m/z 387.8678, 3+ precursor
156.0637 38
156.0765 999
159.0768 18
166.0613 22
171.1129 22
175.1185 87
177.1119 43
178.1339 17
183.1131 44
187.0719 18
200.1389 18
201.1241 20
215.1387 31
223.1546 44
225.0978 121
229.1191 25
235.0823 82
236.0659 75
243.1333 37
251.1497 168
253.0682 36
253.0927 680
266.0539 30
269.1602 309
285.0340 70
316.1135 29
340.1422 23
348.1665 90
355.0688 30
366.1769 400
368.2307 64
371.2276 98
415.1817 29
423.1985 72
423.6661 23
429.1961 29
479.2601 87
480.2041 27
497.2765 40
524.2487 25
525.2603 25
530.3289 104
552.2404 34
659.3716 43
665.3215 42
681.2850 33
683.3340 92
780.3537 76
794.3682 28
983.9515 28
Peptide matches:
1. LDHLGEEVLH, confident
Modified residues: none | Formula: C51H80N14O17 | Precursor error: -0.9 ppm | Source protein: Succinate dehydrogenase flavoprotein subunit (sdhA, Q9I3D5) | Location: 317-326 | Species: Pseudomonas aeruginosa | Measured neutral mass: 1160.582 Da | Cleavage: one end was not made by the enzyme
Peaks accounted for: y1 156.0765; internal GE-CO 159.0768; internal LG 171.1129; internal GE 187.0719; a2 201.1241; internal DH-CO 225.0978; b2 229.1191; y2-H2O 251.1497; internal DH 253.0927; y2 269.1602; internal GEE 316.1135; b3-H2O 348.1665; b3 366.1769; y3 368.2307; internal GEEV 415.1817; internal DHLG 423.1985; internal LGEE 429.1961; b4 479.2601; y4 497.2765; b6 665.3215; y6 683.3340; b7 794.3682

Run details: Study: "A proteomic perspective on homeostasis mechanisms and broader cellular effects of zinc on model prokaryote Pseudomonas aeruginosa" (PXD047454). The sample is from Pseudomonas aeruginosa PAO1. Sample conditions: material: cells; medium: M9 minimal medium; time: 16 h (mid-log phase). Digest: trypsin. Spectra were acquired on Q Exactive.